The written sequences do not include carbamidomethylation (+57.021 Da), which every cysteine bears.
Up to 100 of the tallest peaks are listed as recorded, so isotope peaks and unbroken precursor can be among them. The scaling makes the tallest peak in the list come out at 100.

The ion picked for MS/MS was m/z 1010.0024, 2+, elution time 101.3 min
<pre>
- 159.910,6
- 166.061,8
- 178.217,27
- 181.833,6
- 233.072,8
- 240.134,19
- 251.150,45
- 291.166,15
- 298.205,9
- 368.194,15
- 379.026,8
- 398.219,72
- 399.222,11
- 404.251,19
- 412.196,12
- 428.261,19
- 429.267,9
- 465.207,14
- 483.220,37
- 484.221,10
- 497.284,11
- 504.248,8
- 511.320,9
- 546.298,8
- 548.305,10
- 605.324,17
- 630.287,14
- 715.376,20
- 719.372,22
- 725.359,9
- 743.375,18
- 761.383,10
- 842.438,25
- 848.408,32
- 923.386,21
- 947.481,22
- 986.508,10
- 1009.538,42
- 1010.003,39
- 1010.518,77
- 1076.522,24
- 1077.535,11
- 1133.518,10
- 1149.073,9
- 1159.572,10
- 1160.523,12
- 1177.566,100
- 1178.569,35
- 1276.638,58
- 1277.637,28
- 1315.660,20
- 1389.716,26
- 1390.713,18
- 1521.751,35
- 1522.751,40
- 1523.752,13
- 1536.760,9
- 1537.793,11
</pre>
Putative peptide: (pyro)-QKGADFLVTEVENGGSLGSK (very strong)
Modified residues: cyclisation to pyroglutamate on the N-terminus
Chemical formula: C87H139N23O32
Calculated mass: 2017.9956 Da
Precursor error: -2.7 ppm
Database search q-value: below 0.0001
Protein match: Pyruvate kinase PKM (PKM, P14618)
Residues: 187-206
Neutral mass: 2017.990 Da
Interpreted peaks:
- y3, 291.166
- y4, 404.251
- y6, 548.305
- y7, 605.324
- y8, 719.372
- y9, 848.408
- y10, 947.481
- y11, 1076.522
- y12, 1177.566
- y13, 1276.638
- y14, 1389.716
- b2, 240.134
- b4, 368.194
- b5, 483.220
- b6, 630.287
- b7, 743.375
- b8, 842.438
- y12-H2O, 1159.572
- b5-H2O, 465.207
- b7-H2O, 725.359
- a7, 715.376
- prec^2, 1010.003
- b5 M+1, 484.221
- y12 M+1, 1178.569
- y13 M+1, 1277.637
- y14 M+1, 1390.713

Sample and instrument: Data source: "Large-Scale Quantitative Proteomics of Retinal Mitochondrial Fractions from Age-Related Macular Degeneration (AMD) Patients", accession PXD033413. Sample from Homo sapiens. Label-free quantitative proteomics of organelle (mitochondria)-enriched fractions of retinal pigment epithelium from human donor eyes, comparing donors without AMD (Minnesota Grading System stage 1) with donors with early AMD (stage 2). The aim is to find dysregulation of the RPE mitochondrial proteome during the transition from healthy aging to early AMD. Experimental condition: material: retinal pigment epithelium, organelle-enriched fraction; clinical group: early AMD (Minnesota Grading System stage 2). The peptides result from digestion with trypsin. Recorded on Orbitrap Fusion Lumos.